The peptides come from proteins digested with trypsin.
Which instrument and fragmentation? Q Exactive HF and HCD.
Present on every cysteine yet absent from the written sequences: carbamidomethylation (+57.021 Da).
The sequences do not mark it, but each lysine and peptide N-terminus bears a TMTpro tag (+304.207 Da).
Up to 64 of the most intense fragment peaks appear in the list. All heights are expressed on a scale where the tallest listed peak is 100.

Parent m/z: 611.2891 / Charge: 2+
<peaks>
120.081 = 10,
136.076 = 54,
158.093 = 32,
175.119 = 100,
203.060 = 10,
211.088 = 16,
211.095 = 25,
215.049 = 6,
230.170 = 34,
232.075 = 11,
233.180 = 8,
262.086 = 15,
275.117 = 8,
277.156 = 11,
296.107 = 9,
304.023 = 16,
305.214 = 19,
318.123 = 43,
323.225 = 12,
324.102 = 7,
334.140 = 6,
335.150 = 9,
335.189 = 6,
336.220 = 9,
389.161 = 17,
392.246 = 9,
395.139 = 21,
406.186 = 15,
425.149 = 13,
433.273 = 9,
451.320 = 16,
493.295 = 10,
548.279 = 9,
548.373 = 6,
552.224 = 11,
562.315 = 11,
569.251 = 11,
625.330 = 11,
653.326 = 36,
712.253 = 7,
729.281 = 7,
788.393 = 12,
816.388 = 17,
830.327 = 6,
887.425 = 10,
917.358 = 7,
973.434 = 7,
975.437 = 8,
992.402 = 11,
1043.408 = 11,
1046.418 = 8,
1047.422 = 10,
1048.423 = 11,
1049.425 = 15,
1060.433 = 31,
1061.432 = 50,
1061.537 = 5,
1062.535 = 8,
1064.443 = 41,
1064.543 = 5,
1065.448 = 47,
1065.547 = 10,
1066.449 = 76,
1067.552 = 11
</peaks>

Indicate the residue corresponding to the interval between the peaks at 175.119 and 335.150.
The gap equals 160.031 and corresponds to cysteine (C) with carbamidomethylation, which has a residue mass of 160.031.

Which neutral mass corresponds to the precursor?
1220.564 Da; that is (m/z − 1.00728) times 2.

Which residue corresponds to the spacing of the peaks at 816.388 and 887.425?
The two peaks differ by 71.037; this matches alanine (A), residue mass 71.037.

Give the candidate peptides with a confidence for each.
STCYACR, confident, 99%

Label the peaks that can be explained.
y(1) (175.119); imm Y (136.076); y(2)-NH3 (318.123); b(3) (653.326); y(1)-NH3 (158.093); int(CYA) (395.139); cleaved tag (305.214); y(3)-NH3 (389.161); b(4) (816.388); y(3) (406.186); int(TCY) (425.149); a(4) (788.393); a(3) (625.330); y(4) (569.251); y(4)-NH3 (552.224); b(2) (493.295); b(5) (887.425); y(2) (335.150); b(1) (392.246); y(5) (729.281); y(5)-NH3 (712.253); y(6) (830.327)

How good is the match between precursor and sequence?
Theoretical m/z 611.2874; mass error +2.8 ppm.

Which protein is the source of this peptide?
Phospholipid-transporting ATPase (Atp11c, D3ZFC5), residues 683 to 689 (not unique: other genes encoding it, 1).